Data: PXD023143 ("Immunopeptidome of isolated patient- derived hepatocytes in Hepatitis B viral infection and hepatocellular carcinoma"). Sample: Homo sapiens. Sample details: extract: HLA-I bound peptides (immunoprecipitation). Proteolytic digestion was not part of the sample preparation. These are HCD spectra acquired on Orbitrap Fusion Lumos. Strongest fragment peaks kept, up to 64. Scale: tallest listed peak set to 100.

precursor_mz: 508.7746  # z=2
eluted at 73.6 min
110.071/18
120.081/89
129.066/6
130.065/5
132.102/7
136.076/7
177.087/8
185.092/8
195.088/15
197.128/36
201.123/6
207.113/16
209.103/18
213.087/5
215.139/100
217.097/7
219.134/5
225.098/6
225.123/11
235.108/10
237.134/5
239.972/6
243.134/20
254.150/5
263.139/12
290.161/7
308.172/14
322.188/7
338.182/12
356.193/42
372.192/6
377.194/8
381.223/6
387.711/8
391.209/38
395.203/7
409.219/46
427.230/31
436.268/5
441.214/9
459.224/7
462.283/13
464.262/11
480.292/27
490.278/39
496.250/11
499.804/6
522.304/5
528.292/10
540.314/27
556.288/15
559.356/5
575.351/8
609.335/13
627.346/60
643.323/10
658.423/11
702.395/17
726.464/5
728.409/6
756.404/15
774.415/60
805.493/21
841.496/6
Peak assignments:
132.102 → y1 +L
219.134 → y2 +S
356.193 → y3 +H
427.230 → y4 +A
540.314 → y5 +L
627.346 → y6 +S
774.415 → y7 +F
387.711 → y7++
243.134 → b2 +EI
201.123 → y2-H2O
338.182 → y3-H2O
409.219 → y4-H2O
522.304 → y5-H2O
609.335 → y6-H2O
756.404 → y7-H2O
225.123 → b2-H2O
372.192 → b3-H2O
459.224 → b4-H2O
215.139 → a2
207.113 → int FS-CO
209.103 → int AH
217.097 → int FS-H2O
225.098 → int HS
235.108 → int FS
322.188 → int LAH
110.071 → imm H
120.081 → imm F
Peptide call: EIFSLAHSL
Conf.: secure, 99%
Monoisotopic mass: 1015.5338 Da; Share of listed intensity explained: 60%; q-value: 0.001; Precursor neutral mass: 1015.535 Da
Probably mixed in: DPFVRLISA, charge 2, m/z 509.29; its peaks: y2 177.087, b2 213.087, y5 559.356, y6 658.423, b6 728.409, y7 805.493, b7 841.496